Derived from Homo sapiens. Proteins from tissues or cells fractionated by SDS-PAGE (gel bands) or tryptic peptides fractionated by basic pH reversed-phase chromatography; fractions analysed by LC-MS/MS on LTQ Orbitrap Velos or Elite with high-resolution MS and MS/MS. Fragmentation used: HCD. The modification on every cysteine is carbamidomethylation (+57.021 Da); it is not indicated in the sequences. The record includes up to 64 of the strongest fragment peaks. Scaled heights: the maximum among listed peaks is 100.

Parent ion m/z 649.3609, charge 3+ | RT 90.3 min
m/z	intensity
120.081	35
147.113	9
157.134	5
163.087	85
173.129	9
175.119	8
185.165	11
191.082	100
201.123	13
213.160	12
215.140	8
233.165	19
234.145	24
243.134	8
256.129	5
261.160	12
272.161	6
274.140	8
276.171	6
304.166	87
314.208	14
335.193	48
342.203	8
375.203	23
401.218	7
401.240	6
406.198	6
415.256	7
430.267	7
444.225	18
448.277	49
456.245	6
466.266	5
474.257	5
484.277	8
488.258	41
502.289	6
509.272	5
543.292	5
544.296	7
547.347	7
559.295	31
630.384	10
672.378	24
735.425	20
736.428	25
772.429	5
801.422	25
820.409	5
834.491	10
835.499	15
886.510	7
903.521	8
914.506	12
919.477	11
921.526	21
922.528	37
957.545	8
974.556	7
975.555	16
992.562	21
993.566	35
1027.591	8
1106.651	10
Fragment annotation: 147.113 is y1 +K, 234.145 is y2 +S, 335.193 is y3 +T, 448.277 is y4 +L, 547.347 is y5 +V, 735.425 is y7 +ST, 834.491 is y8 +V, 921.526 is y9 +S, 992.562 is y10 +A, 430.267 is y4-H2O, 630.384 is y6-H2O, 903.521 is y9-H2O, 974.556 is y10-H2O, 256.129 is SVS-H2O internal, 272.161 is ASL internal, 274.140 is SVS internal, 314.208 is TVL internal, 401.240 is STVL internal, 415.256 is TVLT internal, 120.081 is imm F
Sequence: [Acetyl]-HASLDKFLASVSTVLTSK
Match confidence: 0.98
Formula: C87H144N22O28; Mass error: +4.5 ppm; Order not fixed by the main ion series: H1-L8, S12-T13